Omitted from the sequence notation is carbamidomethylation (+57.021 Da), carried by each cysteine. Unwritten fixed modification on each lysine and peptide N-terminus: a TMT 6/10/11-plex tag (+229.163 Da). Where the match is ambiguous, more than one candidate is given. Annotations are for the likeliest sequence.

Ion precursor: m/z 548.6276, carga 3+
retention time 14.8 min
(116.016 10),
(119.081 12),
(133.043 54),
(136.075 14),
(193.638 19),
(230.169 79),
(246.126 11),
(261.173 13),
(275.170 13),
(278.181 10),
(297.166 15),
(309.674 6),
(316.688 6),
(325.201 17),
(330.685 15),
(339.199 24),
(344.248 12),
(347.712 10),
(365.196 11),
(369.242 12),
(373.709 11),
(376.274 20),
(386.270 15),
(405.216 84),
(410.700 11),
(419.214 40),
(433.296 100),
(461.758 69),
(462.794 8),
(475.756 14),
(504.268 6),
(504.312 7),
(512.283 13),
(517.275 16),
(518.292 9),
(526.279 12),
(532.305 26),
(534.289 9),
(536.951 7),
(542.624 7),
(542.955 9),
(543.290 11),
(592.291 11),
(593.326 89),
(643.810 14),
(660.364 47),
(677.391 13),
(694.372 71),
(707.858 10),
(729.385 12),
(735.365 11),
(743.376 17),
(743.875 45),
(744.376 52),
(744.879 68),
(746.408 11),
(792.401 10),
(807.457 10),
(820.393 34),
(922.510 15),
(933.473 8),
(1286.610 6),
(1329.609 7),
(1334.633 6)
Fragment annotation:
133.043: Imm-C(cam)
136.075: Imm-Y
193.638: b1 2+
230.169: whole tag
275.170: b2 2+
297.166: y3 2+
330.685: b3-NH3 2+
339.199: b3 2+
376.274: y1
386.270: b1
410.700: b4-NH3 2+
419.214: b4 2+
433.296: y2
475.756: b5 2+
517.275: b6-H2O 2+
526.279: b6 2+
532.305: b2-NH3
542.624: precursor-H2O 3+
542.955: precursor-NH3 3+
543.290: precursor-NH3 3+ iso1
593.326: y3
660.364: b3-NH3
677.391: b3
694.372: y4
807.457: y5
820.393: b4-NH3
933.473: b5-NH3
Peptide call: RYQCLTCGK
Probability: 99%
Elemental formula: C64[13C]8H120N18[15N]2O19S2; Calculated monoisotopic mass: 1642.8689 Da; Explained intensity: 55%; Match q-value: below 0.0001; Protein match: Transcriptional regulator Kaiso (Zbtb33, Q8BN78); Organism: Mus musculus; Observed mass: 1642.861 Da

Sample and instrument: Organism: Mus musculus. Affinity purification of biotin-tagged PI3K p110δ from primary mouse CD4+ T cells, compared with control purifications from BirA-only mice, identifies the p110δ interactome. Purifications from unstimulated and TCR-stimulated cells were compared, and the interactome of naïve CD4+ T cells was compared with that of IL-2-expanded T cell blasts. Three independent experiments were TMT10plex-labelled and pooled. Sample details: material: CD4+ T cell blasts; extract: streptavidin affinity purification; mixed: p110δ-AviTag vs control pull-down, unstimulated vs TCR-stimulated. Proteins were cut into peptides with trypsin. The mass spectrometer used was Q Exactive Plus, with HCD as the fragmentation method.